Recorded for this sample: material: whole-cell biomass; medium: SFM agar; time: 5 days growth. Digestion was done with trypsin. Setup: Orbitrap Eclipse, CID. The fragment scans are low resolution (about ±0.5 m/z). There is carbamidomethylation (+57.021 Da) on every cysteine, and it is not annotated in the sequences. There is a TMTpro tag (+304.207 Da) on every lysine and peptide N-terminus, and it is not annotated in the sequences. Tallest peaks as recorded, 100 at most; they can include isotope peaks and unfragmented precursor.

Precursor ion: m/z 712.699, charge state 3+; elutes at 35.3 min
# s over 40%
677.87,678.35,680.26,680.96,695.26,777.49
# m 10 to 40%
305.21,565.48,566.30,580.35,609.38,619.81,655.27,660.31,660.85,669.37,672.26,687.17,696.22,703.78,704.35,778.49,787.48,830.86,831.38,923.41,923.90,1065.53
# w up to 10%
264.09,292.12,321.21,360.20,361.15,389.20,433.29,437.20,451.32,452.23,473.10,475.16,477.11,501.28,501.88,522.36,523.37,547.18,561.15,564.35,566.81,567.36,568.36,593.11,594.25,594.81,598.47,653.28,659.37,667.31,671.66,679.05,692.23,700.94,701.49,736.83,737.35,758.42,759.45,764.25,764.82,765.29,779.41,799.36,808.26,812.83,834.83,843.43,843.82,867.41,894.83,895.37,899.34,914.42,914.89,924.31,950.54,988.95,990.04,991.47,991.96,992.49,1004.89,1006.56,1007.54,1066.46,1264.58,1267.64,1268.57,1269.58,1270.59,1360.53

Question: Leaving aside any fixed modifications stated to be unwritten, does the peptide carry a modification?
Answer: No, there is none to report.

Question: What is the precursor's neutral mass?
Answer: Take the m/z, subtract 1.00728, multiply what remains by 3, and you get 2135.075 Da.

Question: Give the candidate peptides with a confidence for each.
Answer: GSTAHDQEGGDPASAK - very strong, 99%

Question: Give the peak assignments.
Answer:
y3 2+	305.21
y1	451.32
y2	522.36
y2 iso1	523.37
y3	609.38
b11 2+ or y4	680.26
y5-H2O	759.45
y5	777.49
y5 iso1	778.49
b15 2+	843.43
y8	1006.56